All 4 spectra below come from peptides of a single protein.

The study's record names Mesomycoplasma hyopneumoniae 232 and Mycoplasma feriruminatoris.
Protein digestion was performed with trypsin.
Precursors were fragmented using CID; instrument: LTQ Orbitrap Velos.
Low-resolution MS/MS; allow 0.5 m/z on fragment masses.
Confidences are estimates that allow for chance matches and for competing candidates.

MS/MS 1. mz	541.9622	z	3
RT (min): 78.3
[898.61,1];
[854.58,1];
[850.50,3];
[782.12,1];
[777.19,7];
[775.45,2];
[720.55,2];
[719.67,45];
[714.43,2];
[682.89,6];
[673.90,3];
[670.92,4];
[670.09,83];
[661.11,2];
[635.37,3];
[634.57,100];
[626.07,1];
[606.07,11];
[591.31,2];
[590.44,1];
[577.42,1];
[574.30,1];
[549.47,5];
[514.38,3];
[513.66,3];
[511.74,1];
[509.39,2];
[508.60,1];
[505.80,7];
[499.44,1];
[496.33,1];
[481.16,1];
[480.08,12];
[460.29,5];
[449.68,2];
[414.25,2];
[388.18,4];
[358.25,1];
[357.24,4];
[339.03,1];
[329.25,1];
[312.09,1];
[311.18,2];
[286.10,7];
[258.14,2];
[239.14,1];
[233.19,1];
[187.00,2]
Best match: ADVAGIAQALHSTIEK
Assignment confidence: 0.99
Annotated peaks:
y12 2+: 634.57
y13 2+: 670.09
y14 2+: 719.67
y14 3+: 480.08
y11 2+: 606.07
y15 2+: 777.19
b3: 286.10
y10 2+: 549.47
b4: 357.24
y9 2+: 513.66
b6-H2O: 509.39
y8 2+: 449.68
b4 isotope: 358.25

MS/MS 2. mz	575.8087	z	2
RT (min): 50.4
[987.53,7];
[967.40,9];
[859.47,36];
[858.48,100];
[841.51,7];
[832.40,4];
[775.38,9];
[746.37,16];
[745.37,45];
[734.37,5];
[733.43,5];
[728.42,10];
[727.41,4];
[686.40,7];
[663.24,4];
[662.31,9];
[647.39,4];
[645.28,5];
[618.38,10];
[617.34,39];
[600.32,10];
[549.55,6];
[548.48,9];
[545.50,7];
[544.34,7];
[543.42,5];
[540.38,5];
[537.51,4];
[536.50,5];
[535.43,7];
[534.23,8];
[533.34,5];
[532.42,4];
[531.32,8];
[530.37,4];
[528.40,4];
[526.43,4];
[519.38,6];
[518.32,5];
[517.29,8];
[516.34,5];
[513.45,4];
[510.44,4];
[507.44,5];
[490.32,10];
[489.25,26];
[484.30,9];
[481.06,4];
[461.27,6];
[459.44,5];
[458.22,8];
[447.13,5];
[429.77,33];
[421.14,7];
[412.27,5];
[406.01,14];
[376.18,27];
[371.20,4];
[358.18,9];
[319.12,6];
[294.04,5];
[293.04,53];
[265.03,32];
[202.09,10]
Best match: YELQQIGTAK
Assignment confidence: 0.99
Annotated peaks:
y8: 858.48
b2: 293.04
y7: 745.37
y6: 617.34
y8 isotope: 859.47
y8 2+: 429.77
a2: 265.03
y4: 376.18
y5: 489.25
y7 isotope: 746.37
y7-NH3: 728.42
y5 isotope: 490.32
y6-NH3: 600.32
y6 isotope: 618.38
b6: 775.38
b5: 662.31
y4-H2O: 358.18
b4: 534.23
b4-NH3: 517.29
y8-NH3: 841.51
y3: 319.12
b5-NH3: 645.28
b4-H2O: 516.34
b5 isotope: 663.24
b7: 832.40
y7-H2O: 727.41

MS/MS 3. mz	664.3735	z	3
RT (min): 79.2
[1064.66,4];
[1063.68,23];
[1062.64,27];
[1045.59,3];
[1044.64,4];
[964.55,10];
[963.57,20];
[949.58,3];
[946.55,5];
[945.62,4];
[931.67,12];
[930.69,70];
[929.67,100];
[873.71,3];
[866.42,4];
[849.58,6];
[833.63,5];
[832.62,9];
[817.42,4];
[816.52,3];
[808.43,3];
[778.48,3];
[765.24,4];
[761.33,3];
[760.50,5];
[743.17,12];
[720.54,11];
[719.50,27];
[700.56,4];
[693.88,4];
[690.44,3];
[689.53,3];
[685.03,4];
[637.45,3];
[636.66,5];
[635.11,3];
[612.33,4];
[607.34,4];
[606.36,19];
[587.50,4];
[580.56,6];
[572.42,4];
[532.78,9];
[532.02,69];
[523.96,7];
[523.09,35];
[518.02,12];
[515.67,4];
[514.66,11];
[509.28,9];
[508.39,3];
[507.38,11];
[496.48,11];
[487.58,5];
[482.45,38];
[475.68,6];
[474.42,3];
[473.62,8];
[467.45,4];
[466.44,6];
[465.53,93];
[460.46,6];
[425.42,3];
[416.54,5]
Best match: EAINHAAAANVPIIVFVNK
Assignment confidence: 0.99
Annotated peaks:
y8: 929.67
y8 2+: 465.53
y8 isotope: 930.69
b11 2+: 532.02
b10 2+: 482.45
b11-H2O 2+: 523.09
y6: 719.50
b11: 1062.64
b11 isotope: 1063.68
b10: 963.57
y5: 606.36
b15 2+: 743.17
y4: 507.38
y6 isotope: 720.54
b10 isotope: 964.55
y7: 832.62
b9: 849.58
y7 isotope: 833.63
b11-H2O: 1044.64
y5 isotope: 607.34
b8: 778.48
y4 isotope: 508.39
b16 2+: 816.52
b9 2+: 425.42

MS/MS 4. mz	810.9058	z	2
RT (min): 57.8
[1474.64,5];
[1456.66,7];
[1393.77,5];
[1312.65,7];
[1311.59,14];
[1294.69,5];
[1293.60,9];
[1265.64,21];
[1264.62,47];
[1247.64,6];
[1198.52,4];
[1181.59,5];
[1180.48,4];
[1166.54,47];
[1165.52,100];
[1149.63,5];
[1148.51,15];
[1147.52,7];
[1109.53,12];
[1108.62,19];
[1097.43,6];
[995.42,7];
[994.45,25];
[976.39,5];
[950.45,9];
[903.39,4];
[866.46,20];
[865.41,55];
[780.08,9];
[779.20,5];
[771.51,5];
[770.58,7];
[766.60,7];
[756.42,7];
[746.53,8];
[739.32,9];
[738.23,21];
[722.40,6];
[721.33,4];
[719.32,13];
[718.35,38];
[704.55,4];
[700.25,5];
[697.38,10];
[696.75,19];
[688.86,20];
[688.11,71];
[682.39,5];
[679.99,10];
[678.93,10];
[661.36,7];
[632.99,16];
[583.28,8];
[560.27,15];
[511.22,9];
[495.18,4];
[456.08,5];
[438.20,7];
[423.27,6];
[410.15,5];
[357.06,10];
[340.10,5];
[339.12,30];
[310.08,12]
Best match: EVQVGNEFGTHIYK
Assignment confidence: 0.99
Annotated peaks:
y10: 1165.52
y7: 865.41
y10 isotope: 1166.54
y11: 1264.62
y6: 718.35
b3-H2O: 339.12
y8: 994.45
b7-H2O: 738.23
y11 isotope: 1265.64
y7 isotope: 866.46
y9: 1108.62
y12 2+: 696.75
y11 2+: 632.99
y4: 560.27
y10-NH3: 1148.51
b12: 1311.59
y6 isotope: 719.32
y9 isotope: 1109.53
y2: 310.08
b3: 357.06
b12-H2O: 1293.60
y13 2+: 746.53
y10 2+: 583.28
b4-H2O: 438.20
y5: 661.36
b12 isotope: 1312.65
b13-H2O: 1456.66
y10-H2O: 1147.52
y8 isotope: 995.42
b7: 756.42
y11-NH3: 1247.64
y3: 423.27
b13: 1474.64
y8-H2O: 976.39
b4: 456.08
y10-NH3 isotope: 1149.63
b11-NH3: 1181.59
y6-H2O: 700.25
b11-H2O: 1180.48
b11: 1198.52
b5-H2O: 495.18
b8: 903.39

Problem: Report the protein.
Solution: Translation initiation factor IF-2 (infB, Q5ZZV6, Mesomycoplasma hyopneumoniae).

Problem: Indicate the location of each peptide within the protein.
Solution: EAINHAAAANVPIIVFVNK (203-221), ADVAGIAQALHSTIEK (407-422), YELQQIGTAK (502-511), EVQVGNEFGTHIYK (566-579).

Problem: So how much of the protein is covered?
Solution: The protein has 599 residues and they cover 59 of them (10%).